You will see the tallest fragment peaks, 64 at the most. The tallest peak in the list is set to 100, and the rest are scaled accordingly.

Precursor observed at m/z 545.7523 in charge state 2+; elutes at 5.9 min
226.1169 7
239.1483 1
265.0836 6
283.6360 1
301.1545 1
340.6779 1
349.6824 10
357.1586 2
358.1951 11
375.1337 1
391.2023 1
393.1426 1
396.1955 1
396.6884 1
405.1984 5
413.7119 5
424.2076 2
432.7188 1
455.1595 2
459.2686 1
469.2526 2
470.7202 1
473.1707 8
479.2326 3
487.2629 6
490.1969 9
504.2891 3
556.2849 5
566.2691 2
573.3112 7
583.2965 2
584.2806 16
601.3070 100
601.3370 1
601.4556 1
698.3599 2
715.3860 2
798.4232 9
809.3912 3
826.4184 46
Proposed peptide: VRSGSNPQMD
Conf.: 0.99
Competing matches: none found
Modified residues: none
Chemical formula: C42H71N15O17S
Error: +2.5 ppm
Bond coverage: 5 of 9
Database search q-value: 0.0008
Precursor neutral mass: 1089.490 Da
Ions assigned: 601.31 = b6; 826.42 = b8; 584.28 = b6-NH3; 349.68 = b7^2; 798.42 = a8; 490.20 = y4; 473.17 = y4-NH3; 226.12 = int. PQ; 573.31 = a6; 487.26 = b5; 265.08 = y2; 405.20 = b8-NH3^2; 413.71 = b8^2; 479.23 = b9^2; 809.39 = b8-NH3; 698.36 = b7; 357.16 = int. PQM; 469.25 = b5-H2O; 583.30 = b6-H2O; 301.15 = b6^2; 393.14 = y3; 375.13 = y3-H2O; 459.27 = a5; 239.15 = b2-NH3; 340.68 = b7-H2O^2; 470.72 = b9-NH3^2

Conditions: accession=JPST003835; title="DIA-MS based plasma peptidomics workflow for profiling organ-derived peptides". Source organism: Mus musculus. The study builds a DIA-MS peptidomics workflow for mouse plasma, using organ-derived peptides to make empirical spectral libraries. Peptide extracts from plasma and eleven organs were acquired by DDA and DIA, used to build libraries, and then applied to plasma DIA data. Experimental condition: material: pancreas; extract: endogenous peptide extract. Note that the peptides were measured with no protease digestion. The instrument used was timsTOF HT.